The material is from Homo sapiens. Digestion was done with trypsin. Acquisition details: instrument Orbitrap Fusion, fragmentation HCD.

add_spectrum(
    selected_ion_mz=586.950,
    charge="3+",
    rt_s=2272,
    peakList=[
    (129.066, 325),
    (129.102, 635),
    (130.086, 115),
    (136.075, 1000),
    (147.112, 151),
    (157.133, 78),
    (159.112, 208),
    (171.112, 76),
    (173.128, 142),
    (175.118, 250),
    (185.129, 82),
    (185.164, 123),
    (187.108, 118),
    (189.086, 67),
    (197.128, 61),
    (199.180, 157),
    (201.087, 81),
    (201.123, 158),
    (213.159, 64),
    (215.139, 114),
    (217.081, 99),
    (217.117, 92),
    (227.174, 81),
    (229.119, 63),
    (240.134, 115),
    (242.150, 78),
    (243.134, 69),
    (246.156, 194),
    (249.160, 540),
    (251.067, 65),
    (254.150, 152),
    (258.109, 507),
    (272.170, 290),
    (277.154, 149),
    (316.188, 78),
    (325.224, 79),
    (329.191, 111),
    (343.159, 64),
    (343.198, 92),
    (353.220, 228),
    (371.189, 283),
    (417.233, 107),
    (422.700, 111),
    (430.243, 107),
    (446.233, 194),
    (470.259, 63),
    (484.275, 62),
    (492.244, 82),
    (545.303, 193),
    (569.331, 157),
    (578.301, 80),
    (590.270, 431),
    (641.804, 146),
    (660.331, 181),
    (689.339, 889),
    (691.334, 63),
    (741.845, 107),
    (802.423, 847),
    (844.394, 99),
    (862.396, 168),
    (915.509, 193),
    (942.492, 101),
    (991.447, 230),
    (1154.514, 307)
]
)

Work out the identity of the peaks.
175.118 (y1+) | 246.156 (y2+) | 446.233 (y4+) | 545.303 (y5+) | 660.331 (y6+) | 862.396 (y7+) | 991.447 (y8+) | 1154.514 (y9+) | 641.804 (y10++) | 741.845 (y12++) | 277.154 (b2+) | 844.394 (y7-H2O+) | 422.700 (y7-H2O++) | 249.160 (a2+) | 371.189 (int VAEA) | 492.244 (int AEKY) | 136.075 (imm. Y)

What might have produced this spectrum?
YLAEKYEW[+15.9949]DVAEAR
Confidence: fairly confident

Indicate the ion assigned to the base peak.
You are looking at imm. Y at m/z 136.075, which corresponds to the immonium ion of tyrosine.

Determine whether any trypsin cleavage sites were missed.
missed=1; after K5.